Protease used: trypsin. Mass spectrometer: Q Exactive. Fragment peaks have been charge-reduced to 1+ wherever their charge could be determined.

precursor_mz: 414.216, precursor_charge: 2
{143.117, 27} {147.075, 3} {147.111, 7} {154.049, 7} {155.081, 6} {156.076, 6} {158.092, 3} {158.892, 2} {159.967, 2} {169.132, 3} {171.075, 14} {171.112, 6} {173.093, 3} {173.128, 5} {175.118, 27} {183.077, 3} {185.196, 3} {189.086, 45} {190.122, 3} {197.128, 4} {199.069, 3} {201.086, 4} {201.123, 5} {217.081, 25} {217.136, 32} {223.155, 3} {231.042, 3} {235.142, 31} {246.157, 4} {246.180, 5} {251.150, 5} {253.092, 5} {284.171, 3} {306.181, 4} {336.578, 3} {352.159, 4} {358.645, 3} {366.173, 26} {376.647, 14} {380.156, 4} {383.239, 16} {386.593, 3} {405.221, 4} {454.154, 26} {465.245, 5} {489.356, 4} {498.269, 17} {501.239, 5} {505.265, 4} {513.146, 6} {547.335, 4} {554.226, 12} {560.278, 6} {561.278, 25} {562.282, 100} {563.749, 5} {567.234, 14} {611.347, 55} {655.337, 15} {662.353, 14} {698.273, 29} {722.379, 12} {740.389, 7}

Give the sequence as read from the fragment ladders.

The precursor's neutral mass is 826.417 Da, given m/z 414.216 and charge 2+.

The y ions, taken from the C-terminus, build up from water plus a proton (19.018):
y1 147.111: +128.093 = K
y2 246.180: +99.069 = V
y3 383.239: +137.059 = H
y4 498.269: +115.030 = D
y5 611.347: +113.078 = L/I
y6 740.389: +129.042 = E
What is left from the last y ion to MH+: 87.04 = S

SEIDHVK is the matched peptide, and its calculated mass is 826.418 Da. The steps do not tell L from I, so the letters chosen there are not shown by the ladders.

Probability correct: 98%
Assignments: 147.111: y(1), 246.180: y(2), 383.239: y(3), 498.269: y(4), 611.347: y(5), 306.181: y(5)^2, 740.389: y(6), 217.081: b(2), 722.379: y(6)-18, 199.069: b(2)-18, 189.086: a(2), 352.159: DHV internal, 366.173: IDH internal, 465.245: IDHV internal